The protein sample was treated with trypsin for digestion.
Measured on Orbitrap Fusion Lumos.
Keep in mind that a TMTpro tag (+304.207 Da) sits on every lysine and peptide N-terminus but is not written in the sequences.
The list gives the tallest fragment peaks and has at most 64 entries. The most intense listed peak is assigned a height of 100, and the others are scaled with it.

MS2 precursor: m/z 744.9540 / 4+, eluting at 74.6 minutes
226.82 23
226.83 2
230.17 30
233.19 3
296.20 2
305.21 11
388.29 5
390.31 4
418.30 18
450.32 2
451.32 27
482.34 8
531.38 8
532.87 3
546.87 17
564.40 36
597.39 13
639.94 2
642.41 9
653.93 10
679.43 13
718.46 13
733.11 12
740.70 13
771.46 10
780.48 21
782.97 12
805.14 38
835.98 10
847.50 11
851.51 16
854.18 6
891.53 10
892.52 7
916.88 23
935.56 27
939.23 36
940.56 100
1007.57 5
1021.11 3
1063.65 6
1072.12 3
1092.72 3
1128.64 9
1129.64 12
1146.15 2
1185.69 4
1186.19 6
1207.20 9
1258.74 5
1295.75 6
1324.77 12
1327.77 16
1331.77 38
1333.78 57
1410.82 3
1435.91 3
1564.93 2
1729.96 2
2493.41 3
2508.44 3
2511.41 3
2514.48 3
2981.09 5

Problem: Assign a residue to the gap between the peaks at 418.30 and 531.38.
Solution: Gap of 113.08 observed, consistent with residue mass 113.08 for leucine or isoleucine (L/I).

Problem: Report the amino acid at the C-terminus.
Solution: Lysine, i.e. K.

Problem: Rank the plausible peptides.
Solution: {"LLKETLEEEKATDIK": 0.99}

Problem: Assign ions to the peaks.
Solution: 305.21 -> tag ion | 390.31 -> a1 | 418.30 -> b1 | 451.32 -> y1 | 482.34 -> b3++ | 531.38 -> b2 | 546.87 -> b4++ | 564.40 -> y2 | 597.39 -> b5++ | 642.41 -> y6++ | 653.93 -> b6++ | 679.43 -> y3 | 718.46 -> b7++ | 733.11 -> b11+++ | 740.70 -> precursor-NH3++++ | 771.46 -> y8++ | 780.48 -> y4 | 782.97 -> b8++ | 805.14 -> b13+++ | 835.98 -> y9++ | 847.50 -> b9++ | 851.51 -> y5 | 892.52 -> y10++ | 1007.57 -> y12++ | 1063.65 -> b10++ | 1092.72 -> b4 | 1207.20 -> b13++ | 1435.91 -> b7 | 1564.93 -> b8

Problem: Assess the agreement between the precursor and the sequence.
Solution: That is an error of -1.1 ppm, since the calculated m/z is 744.9548.

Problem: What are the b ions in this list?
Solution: b1, b2, b3, b4, b5, b6, b7, b8, b9, b10, b11 and b13.

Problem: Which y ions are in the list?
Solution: y1, y2, y3, y4, y5, y6, y8, y9, y10 and y12.

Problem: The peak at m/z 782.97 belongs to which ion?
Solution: The m/z 782.97 peak is b8++, meaning the first 8 residues (LLKETLEE), charge 2+.